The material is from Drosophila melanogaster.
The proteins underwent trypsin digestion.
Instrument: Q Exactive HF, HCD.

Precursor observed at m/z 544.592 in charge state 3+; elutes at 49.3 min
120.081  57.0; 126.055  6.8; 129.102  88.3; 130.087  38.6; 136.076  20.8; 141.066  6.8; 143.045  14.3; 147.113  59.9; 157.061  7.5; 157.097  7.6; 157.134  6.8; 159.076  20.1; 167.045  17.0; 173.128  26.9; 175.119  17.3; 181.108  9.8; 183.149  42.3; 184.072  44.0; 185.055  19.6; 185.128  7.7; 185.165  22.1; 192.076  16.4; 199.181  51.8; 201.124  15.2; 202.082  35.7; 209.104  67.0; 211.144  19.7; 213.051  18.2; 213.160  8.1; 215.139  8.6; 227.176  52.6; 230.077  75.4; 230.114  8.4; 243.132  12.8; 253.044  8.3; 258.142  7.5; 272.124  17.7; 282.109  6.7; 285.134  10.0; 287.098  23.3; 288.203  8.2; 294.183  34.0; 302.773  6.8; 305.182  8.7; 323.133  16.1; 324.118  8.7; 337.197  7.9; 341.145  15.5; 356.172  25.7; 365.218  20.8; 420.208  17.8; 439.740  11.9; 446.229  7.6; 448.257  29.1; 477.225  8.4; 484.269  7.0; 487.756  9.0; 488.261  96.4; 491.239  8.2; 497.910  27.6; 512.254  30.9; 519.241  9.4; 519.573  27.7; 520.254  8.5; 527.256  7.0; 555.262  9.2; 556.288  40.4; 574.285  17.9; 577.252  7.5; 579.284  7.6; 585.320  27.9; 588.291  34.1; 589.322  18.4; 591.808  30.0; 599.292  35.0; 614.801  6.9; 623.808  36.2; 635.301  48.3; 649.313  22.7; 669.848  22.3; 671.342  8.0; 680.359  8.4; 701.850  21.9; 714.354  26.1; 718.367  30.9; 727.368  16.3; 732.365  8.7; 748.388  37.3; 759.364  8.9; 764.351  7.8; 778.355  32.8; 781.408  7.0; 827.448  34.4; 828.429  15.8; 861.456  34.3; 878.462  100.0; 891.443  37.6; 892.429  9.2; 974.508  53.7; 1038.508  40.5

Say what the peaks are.
ion	m/z
y1	147.113
y2	294.183
y3	365.218
y4	512.254
y5	649.313
y6	778.355
y7	891.443
y8	1038.508
y9^2	588.291
y10^2	623.808
y12^2	701.850
y13^2	759.364
b2	230.077
b3	287.098
y1-H2O	129.102
y1-NH3	130.087
y4-CH4SO	448.257
y6-CH4SO	714.354
y8-CH4SO	974.508
y9-CH4SO^2	556.288
y9-H2O^2	579.284
y10-CH4SO^2	591.808
y10-H2O^2	614.801
y12-CH4SO^2	669.848
y13-CH4SO^2	727.368
b2-NH3	213.051
a2	202.082
internal N[Deamidated]GV	272.124
internal AHF	356.172
imm(F)	120.081

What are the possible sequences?
NN[Deamidated]GVAHFLEHM[Oxidation]AFK, 95%; or N[Deamidated]NGVAHFLEHM[Oxidation]AFK, 5%

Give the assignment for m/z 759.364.
The ion at m/z 759.364 is y13^2, corresponding to the last 13 residues (NGVAHFLEHMAFK), charge 2+.